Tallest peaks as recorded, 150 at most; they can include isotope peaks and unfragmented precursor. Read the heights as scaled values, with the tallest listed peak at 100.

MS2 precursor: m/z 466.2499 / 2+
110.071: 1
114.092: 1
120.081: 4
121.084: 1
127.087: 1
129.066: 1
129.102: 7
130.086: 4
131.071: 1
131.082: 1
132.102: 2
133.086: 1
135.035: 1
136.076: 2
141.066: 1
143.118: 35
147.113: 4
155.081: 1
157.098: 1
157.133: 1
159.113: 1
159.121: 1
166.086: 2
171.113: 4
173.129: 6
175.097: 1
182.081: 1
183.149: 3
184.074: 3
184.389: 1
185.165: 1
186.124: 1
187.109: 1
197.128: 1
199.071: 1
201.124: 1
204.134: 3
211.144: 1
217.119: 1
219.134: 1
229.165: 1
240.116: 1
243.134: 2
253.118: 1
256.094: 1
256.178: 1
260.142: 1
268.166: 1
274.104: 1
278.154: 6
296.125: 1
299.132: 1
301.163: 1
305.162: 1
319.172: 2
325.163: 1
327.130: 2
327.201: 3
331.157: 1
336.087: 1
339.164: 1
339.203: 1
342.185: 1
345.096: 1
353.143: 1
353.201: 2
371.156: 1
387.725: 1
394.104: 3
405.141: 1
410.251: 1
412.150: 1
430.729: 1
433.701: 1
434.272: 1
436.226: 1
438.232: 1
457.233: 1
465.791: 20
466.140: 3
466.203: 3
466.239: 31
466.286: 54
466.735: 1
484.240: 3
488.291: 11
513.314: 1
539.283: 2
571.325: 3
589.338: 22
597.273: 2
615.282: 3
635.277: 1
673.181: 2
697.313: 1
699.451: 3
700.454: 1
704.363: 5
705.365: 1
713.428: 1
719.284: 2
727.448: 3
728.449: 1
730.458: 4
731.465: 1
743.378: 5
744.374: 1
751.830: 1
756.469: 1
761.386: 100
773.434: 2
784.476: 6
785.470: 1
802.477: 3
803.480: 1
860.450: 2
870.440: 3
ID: AVGDTPIMK
Certainty: 99%
Modifications: none; Monoisotopic mass: 930.4845 Da; Precursor error: +0.9 ppm; Share of listed intensity explained: 48%; Bonds covered: 7 of 8; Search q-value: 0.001; From protein: Ubiquitin-like protein ATG12 (ATG12, O94817); Protein positions: 61-69
Annotation:
761.386,y7
143.118,a2
589.338,y5
488.291,y4
129.102,y1-H2O
278.154,y2
743.378,y7-H2O
704.363,y6
171.113,b2
130.086,y1-NH3
147.113,y1
571.325,y5-H2O
183.149,internal-PI-CO
860.450,y8
274.104,internal-GDT
342.185,internal-PIM
157.098,internal-VG
211.144,internal-PI
371.156,internal-GDTP
430.729,y8²⁺
260.142,y2-H2O
256.094,internal-GDT-H2O
705.365,y6 13C

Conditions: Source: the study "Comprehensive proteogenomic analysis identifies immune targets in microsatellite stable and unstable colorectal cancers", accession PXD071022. Origin (species): Homo sapiens. The samples were not digested with a protease. Instrument | Orbitrap Ascend.